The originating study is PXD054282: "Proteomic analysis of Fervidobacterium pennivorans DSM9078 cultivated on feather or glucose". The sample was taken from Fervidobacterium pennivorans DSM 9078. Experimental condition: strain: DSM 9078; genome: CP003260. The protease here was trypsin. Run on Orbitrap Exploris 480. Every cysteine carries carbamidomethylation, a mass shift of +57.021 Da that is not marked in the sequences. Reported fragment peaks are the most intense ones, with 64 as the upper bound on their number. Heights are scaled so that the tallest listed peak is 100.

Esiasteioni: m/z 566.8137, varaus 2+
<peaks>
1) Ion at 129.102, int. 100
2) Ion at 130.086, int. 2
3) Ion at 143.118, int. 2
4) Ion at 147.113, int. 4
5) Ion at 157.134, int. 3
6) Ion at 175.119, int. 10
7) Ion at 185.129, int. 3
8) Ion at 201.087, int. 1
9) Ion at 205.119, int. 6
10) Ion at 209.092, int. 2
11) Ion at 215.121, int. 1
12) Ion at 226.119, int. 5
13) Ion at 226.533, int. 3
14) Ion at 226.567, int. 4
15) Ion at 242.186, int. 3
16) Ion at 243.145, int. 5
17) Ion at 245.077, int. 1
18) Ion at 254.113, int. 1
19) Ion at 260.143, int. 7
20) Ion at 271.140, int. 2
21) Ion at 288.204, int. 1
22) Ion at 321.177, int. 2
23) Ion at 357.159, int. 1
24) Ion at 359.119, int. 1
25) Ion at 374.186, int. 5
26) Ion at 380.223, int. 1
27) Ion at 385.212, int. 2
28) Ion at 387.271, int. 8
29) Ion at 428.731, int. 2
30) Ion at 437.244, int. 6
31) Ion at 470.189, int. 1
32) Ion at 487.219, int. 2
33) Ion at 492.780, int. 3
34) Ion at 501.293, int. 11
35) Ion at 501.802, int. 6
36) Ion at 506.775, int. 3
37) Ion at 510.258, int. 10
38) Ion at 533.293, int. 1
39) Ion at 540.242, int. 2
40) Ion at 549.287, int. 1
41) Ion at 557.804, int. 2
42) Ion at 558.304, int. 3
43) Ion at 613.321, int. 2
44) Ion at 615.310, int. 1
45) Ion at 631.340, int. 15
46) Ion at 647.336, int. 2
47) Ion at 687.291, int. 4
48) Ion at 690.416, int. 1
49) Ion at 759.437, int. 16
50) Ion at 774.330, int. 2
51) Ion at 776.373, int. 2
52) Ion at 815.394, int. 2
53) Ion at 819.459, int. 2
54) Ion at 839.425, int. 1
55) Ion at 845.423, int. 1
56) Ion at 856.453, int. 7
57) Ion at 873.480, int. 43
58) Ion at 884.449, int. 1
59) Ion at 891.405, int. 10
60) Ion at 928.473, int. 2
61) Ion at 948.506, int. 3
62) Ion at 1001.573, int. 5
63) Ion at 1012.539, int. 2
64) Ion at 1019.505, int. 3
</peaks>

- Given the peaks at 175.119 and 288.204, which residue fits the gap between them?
  Taking the difference yields 113.085, in agreement with leucine or isoleucine (L/I), residue mass 113.084.

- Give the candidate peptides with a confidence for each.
  MKNKEDVIR [fairly high, 90%]

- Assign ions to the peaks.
  175.12 -> y1 +R, 288.20 -> y2 +I, 387.27 -> y3 +V, 631.34 -> y5 +ED, 759.44 -> y6 +K, 380.22 -> y6²⁺, 873.48 -> y7 +N, 437.24 -> y7²⁺, 1001.57 -> y8 +K, 501.29 -> y8²⁺, 260.14 -> b2 +MK, 374.19 -> b3 +N, 845.42 -> b7, 856.45 -> y7-NH3, 428.73 -> y7-NH3²⁺, 492.78 -> y8-NH3²⁺, 357.16 -> b3-NH3, 557.80 -> precursor-H2O²⁺, 558.30 -> precursor-NH3²⁺, 243.15 -> int(KN), 245.08 -> int(ED), 487.22 -> int(NKED)

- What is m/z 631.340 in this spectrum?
  m/z 631.340 is due to y5, that is, the last 5 residues (EDVIR), charge 1+.

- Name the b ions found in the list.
  b2, b3 and b7.

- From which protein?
  Translation initiation factor IF-1 (infA, A0A7C4RXX8), residues 1 to 9.

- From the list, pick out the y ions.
  y1, y2, y3, y5, y6, y7 and y8.